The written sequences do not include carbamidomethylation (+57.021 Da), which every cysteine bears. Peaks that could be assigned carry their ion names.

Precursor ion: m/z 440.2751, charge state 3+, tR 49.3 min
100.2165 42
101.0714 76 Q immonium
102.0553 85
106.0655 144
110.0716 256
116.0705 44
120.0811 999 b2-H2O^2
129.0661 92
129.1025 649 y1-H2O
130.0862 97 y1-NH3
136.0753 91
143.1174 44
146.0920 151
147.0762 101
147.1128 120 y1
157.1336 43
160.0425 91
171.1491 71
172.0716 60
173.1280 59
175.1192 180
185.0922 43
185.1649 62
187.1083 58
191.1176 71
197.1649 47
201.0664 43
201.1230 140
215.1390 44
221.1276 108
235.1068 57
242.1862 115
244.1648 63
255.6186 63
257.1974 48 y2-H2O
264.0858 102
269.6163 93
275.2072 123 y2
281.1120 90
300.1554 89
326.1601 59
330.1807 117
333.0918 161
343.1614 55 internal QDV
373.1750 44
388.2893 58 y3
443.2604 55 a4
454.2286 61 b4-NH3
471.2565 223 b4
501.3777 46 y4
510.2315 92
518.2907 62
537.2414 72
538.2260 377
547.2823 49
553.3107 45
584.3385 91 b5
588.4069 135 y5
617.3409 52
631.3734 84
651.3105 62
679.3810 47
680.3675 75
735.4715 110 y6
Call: KQDVIFSLLKK (prob. 99%)
Modified residues: none; Chemical formula: C62H107N15O16; Precursor mass error: +1.1 ppm; Bonds covered: 7 of 10; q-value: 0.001; Measured neutral mass: 1317.803 Da; Order not shown by the fragments: K1-V4

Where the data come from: enzyme=trypsin. Instrument: Q Exactive (fragmentation by HCD).